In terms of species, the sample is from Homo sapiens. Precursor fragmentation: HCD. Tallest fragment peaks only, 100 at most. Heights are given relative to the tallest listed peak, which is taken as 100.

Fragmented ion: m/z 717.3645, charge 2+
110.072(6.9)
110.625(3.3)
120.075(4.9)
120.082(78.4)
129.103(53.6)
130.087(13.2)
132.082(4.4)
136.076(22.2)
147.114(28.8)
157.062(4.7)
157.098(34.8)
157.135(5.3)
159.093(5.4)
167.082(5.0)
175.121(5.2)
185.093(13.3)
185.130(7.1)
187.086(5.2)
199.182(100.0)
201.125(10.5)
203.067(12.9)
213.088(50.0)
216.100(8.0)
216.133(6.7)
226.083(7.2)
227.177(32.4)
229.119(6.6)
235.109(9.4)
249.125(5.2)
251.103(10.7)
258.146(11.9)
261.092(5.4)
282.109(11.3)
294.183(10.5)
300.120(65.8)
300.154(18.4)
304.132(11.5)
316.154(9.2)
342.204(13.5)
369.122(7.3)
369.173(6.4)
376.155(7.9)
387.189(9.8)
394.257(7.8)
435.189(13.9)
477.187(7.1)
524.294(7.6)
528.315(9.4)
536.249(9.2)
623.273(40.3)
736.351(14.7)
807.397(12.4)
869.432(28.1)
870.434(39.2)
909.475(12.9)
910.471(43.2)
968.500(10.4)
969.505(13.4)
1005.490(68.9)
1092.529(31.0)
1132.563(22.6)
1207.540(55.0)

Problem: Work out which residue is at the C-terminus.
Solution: K, lysine.

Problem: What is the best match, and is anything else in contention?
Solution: LLDSPTALSMEEK (99%)

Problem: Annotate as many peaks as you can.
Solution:
147.114 y1
623.273 y5
807.397 y7
1005.490 y9
1092.529 y10
227.177 b2
342.204 b3
129.103 y1-H2O
130.087 y1-NH3
258.146 y2-H2O
387.189 y3-H2O
199.182 a2
282.109 DSP-H2O internal
300.120 DSP internal
316.154 LDS internal

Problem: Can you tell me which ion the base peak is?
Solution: m/z 199.182 is identified as a2, representing the first 2 residues (LL), charge 1+, minus CO.